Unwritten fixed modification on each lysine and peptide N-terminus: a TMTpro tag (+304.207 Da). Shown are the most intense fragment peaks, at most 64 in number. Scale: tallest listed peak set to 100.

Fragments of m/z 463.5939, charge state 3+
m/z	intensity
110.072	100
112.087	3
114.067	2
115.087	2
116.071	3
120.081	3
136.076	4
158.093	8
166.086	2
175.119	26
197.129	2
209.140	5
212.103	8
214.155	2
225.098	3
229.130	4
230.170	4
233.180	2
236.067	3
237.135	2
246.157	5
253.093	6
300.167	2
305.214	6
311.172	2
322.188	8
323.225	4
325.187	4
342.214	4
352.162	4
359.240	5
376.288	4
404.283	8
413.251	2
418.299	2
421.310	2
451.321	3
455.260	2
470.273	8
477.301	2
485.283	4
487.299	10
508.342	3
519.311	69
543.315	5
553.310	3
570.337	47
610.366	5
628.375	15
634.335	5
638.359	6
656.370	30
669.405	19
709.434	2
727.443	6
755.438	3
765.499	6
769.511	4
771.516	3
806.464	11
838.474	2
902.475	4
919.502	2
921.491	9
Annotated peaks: 175.119 [y1 +R], 246.157 [y2 +A], 359.240 [y3 +L], 487.299 [y4 +Q], 634.335 [y5 +M(ox)], 404.283 [b1 +V], 519.311 [b2 +D], 656.370 [b3 +H], 755.438 [b4 +V], 902.475 [b5 +M(ox)], 158.093 [y1-NH3], 229.130 [y2-NH3], 342.214 [y3-NH3], 470.273 [y4-NH3], 570.337 [y5-CH4SO], 669.405 [y6-CH4SO], 806.464 [y7-CH4SO], 921.491 [y8-CH4SO], 638.359 [b3-H2O], 838.474 [b5-CH4SO], 376.288 [a1], 628.375 [a3], 727.443 [a4], 209.140 [internal HV-CO], 225.098 [internal DH-CO], 237.135 [internal HV], 253.093 [internal DH], 352.162 [internal DHV], 110.072 [immonium H], 112.087 [immonium R-NH3], 305.214 [intact tag]
Top hit: VDHVM(ox)QLAR
Confidence: firm
Next best: none
Modifications: oxidation on M5; Chemical formula: C53[13C]7H102N16[15N]2O17S; Calculated mass: 1387.7567 Da; Precursor mass error: +2.3 ppm; Explained intensity: 81%; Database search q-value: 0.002; Protein match: ATP-binding cassette sub-family B member 10, mitochondrial (ABCB10, Q9NRK6); Organism: Homo sapiens; Measured neutral mass: 1387.760 Da

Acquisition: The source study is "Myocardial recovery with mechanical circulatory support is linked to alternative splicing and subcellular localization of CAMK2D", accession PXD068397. The specimen is from Homo sapiens. Digest: trypsin. What were the spectra measured on? Q Exactive HF-X. The software merged each recognised isotope cluster into one peak at charge 1.